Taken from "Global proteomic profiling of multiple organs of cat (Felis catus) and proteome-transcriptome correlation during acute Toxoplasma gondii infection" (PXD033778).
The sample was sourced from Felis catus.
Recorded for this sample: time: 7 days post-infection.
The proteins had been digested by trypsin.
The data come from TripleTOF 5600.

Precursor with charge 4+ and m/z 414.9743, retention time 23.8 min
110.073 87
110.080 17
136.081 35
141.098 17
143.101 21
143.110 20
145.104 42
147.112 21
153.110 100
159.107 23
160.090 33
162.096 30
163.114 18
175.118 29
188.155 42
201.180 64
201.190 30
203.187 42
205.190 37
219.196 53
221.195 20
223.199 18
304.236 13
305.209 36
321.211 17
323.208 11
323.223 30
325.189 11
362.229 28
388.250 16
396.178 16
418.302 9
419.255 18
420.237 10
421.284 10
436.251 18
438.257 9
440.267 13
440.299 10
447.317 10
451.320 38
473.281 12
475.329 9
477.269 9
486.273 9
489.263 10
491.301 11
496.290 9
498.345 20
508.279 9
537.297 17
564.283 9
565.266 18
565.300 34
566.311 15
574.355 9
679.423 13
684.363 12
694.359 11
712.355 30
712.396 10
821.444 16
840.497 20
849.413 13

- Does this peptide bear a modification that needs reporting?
  Yes: an iTRAQ 8-plex tag on the N-terminus and an iTRAQ 8-plex tag on K8.

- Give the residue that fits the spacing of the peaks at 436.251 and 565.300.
  The observed gap, 129.049, agrees with the residue mass of glutamate (E), 129.043.

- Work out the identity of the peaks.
  451.320 = y1, 679.423 = y3, 436.251 = b1, 565.300 = b2, 712.355 = b3, 849.413 = b4, 694.359 = b3-H2O, 537.297 = a2, 684.363 = a3, 110.073 = immonium H, 305.209 = intact tag

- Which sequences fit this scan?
  (+304.21)-MEFHELDK(+304.21)
Estimated probability: 99%